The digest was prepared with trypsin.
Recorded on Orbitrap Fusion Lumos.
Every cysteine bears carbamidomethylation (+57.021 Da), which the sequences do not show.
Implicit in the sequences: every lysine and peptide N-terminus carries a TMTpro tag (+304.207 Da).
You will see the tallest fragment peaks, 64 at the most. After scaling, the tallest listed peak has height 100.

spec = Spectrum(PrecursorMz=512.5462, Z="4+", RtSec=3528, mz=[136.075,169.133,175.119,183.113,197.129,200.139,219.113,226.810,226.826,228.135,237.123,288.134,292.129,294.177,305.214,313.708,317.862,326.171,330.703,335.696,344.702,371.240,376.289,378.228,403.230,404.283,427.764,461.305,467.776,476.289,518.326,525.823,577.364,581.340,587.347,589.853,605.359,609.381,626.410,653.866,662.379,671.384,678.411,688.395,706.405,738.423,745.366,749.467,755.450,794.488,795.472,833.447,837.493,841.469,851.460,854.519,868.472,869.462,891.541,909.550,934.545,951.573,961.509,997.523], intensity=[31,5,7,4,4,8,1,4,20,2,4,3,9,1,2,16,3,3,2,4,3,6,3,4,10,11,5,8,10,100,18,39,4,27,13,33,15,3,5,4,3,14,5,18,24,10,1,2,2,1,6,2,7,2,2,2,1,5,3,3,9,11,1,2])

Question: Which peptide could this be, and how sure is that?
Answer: {"VGGSTYQVPVEVRPVR": "99%"}

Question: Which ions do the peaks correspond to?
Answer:
- imm Y, 136.075
- int VP-28, 169.133
- y1, 175.119
- int VP, 197.129
- int QV-28, 200.139
- int QV, 228.135
- int YQ, 292.129
- cleaved tag, 305.214
- y5^2, 313.708
- y8^3, 317.862
- int PVE, 326.171
- y3, 371.240
- a1, 376.289
- y6^2, 378.228
- b1, 404.283
- y7^2, 427.764
- b2, 461.305
- y8-17^2, 467.776
- y8^2, 476.289
- b3, 518.326
- y9^2, 525.823
- a4, 577.364
- y10-17^2, 581.340
- b4-18, 587.347
- y10^2, 589.853
- b4, 605.359
- y5-17, 609.381
- y5, 626.410
- y11-18^2, 662.379
- y11^2, 671.384
- a5, 678.411
- b5-18, 688.395
- b5, 706.405
- y6-17, 738.423
- y6, 755.450
- y7-17, 837.493
- a6, 841.469
- b6-18, 851.460
- y7, 854.519
- b6, 869.462
- y8-17, 934.545
- y8, 951.573
- b7, 997.523